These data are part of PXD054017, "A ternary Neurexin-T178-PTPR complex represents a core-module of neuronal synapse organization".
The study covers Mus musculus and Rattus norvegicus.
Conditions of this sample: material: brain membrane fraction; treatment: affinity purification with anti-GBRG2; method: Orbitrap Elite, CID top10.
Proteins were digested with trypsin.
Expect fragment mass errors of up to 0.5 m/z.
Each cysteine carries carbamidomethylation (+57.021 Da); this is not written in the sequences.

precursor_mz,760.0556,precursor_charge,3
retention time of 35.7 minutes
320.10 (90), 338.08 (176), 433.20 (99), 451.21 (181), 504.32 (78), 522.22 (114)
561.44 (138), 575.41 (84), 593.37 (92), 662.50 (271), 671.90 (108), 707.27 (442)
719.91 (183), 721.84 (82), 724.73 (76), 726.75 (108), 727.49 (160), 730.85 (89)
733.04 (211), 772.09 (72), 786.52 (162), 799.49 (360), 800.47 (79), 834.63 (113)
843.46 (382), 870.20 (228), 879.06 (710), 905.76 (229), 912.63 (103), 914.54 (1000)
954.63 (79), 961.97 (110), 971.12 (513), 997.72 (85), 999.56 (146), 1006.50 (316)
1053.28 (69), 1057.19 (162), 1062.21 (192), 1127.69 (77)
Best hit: [Formyl]-HTALAANTQSQQSIHTTTLAR
ID confidence: high
Also possible: none close
Molecular formula: C94H156N32O34
Precursor error: -0.5 ppm
Share of listed intensity explained: 78%
Bonds covered: 14 of 20
Stretches of unproven order: T8-Q9, S10-Q11, T17-R21
Peak labels:
b3-18 320.10
b3 338.08
b4-18 433.20
b4 451.21
b5-18 504.32
b5 522.22
y5 561.44
b6-18 575.41
b6 593.37
y6 662.50
y12^2 671.90
b7 707.27
y14^2 786.52
y7 799.49
y7 isotope 800.47
y15-18^2 834.63
y15^2 843.46
y16^2 879.06
y8 912.63
y17^2 914.54
y18-18^2 961.97
y18^2 971.12
y19-18^2 997.72
y9 999.56
y19^2 1006.50
y20^2 1057.19
y10 1127.69